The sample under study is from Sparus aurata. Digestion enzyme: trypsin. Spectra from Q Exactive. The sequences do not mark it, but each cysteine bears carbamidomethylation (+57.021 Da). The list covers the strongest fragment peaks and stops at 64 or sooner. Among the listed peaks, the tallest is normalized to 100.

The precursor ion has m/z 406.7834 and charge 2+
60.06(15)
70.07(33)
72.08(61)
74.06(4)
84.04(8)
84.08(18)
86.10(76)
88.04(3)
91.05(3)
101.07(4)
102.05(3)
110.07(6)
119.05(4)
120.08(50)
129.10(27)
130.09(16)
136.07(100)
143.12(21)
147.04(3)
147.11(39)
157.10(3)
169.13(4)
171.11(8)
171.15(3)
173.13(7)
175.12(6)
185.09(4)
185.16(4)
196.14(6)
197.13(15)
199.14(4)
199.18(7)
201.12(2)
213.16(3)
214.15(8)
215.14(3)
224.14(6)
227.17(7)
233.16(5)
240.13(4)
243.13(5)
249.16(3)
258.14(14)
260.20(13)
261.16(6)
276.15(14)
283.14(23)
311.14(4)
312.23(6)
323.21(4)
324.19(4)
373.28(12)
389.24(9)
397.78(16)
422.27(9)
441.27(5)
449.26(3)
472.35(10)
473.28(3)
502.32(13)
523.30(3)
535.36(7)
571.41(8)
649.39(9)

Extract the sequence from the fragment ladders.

Precursor m/z 406.7834 at 2+ works out to 811.552 Da neutral mass.

With water plus a proton (19.018) as the starting point, the y ladder from the C-terminus reads:
y1 147.11: +128.09 = K
y2 260.20: +113.09 = L/I
y3 373.28: +113.08 = L/I
y4 472.35: +99.07 = V
y5 571.41: +99.06 = V
The gap from the last y ion to the whole peptide (MH+) is 241.15, which corresponds to a gap that fits L/I + Q (order open)

The steps fix [241.15]VVLLK, where a mass stands for residues that they leave open. Mass does not tell L from I, so L stands for either.

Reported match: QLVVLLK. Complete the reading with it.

241.15: QL, 241.143 by calculation
Total: 811.553 Da calculated, 811.552 Da from the precursor.

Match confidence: 99%
Fragment matches: 72.08 V immonium, 84.04 Q-NH3 immonium, 84.08 K-NH3 immonium, 86.10 L/I immonium, 101.07 a1, 129.10 y1-H2O, 130.09 y1-NH3, 147.11 y1, 214.15 a2, 224.14 b2-H2O, 260.20 y2, 312.23 int LVV, 323.21 b3-H2O, 324.19 b3-NH3, 373.28 y3, 397.78 precursor-H2O++, 422.27 b4-H2O, 472.35 y4, 535.36 b5-H2O, 571.41 y5